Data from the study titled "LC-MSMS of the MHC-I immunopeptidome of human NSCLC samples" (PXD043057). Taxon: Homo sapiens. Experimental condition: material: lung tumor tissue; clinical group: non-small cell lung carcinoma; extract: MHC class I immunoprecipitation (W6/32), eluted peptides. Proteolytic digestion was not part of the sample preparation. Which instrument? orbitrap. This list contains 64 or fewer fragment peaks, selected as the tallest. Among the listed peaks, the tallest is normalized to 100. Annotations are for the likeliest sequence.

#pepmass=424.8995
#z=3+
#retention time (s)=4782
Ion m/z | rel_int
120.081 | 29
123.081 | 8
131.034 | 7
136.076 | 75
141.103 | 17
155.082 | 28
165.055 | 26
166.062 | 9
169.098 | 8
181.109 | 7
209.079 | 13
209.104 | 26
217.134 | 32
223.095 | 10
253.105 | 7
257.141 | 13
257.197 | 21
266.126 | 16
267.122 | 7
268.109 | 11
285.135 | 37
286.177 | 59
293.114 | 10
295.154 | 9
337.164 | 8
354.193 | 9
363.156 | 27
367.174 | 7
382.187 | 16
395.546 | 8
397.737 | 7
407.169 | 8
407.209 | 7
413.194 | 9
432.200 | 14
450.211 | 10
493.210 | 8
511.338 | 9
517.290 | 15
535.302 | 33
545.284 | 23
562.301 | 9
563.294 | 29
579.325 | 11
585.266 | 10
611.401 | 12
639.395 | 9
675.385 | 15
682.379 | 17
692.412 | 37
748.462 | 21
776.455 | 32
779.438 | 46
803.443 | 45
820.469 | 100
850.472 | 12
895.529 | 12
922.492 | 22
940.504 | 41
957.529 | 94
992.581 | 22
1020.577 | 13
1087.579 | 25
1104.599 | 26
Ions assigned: {"820.47": "y(6)+", "957.53": "y(7)+", "136.08": "immonium Y", "779.44": "internal PFHQLR", "803.44": "y(6)-NH3+", "940.50": "y(7)-NH3+", "692.41": "y(5)+", "285.14": "internal FH", "120.08": "immonium F", "1104.60": "y(8)+", "1087.58": "y(8)-NH3+", "141.10": "a(2)+", "382.19": "internal PFH", "266.13": "internal HQ", "675.39": "y(5)-NH3+", "257.14": "internal FH-CO", "850.47": "b(7)+", "579.33": "y(4)+", "293.11": "y(2)-NH3+", "562.30": "y(4)-NH3+", "511.34": "internal QLRI", "413.19": "internal FHQ", "169.10": "b(2)+"}
Candidate sequences:
1. APFHQLRIQY (confidence 0.99)
PTMs: none | Elemental formula: C60H89N17O14 | Theoretical neutral mass: 1271.6775 Da | Precursor error: -0.6 ppm | Explained intensity: 51% | Taxon: Homo sapiens